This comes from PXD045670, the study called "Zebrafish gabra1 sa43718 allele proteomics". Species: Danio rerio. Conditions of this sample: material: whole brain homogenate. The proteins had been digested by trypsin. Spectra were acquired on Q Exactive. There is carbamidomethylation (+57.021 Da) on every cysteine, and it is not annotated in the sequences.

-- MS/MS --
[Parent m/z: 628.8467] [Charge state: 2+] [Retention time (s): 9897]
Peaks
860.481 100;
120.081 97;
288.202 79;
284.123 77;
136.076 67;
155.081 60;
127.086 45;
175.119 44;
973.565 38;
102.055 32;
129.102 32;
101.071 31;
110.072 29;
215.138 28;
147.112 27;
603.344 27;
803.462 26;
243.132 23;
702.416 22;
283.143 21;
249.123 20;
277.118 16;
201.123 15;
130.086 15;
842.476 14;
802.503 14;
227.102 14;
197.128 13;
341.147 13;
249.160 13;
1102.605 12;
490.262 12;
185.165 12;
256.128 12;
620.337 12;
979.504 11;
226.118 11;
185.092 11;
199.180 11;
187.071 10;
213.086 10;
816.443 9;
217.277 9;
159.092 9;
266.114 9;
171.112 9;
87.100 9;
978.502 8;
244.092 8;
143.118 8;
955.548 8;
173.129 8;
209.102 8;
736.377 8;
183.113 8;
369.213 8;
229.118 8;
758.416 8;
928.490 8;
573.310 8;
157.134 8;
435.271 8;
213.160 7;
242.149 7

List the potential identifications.
GPELGTVLSDLR
Chance of being right: 99%

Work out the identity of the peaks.
Imm-E at 102.055, a2 at 127.086, int(LG-CO) at 143.118, b2 at 155.081, int(LG) at 171.112, int(TV-CO) at 173.129, y1 at 175.119, int(TV-H2O) at 183.113, int(VL-CO) at 185.165, int(TV) at 201.123, int(VL) at 213.160, int(EL-CO) at 215.138, int(PE) at 227.102, int(DL) at 229.118, int(EL) at 243.132, a3 at 256.128, b3-H2O at 266.114, b3 at 284.123, y2 at 288.202, y4 at 490.262, y5 at 603.344, precursor-NH3 2+ at 620.337, y6 at 702.416, y7 at 803.462, y8-H2O at 842.476, y8 at 860.481, y9-H2O at 955.548, y9 at 973.565, y10 at 1102.605

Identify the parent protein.
Si:ch211-243g18.2 (si:ch211-243g18.2, F6P9S6), residues 234 to 245.

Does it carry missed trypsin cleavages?
No site was missed.

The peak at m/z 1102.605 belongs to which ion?
At m/z 1102.605: y10, corresponding to the last 10 residues (ELGTVLSDLR), charge 1+.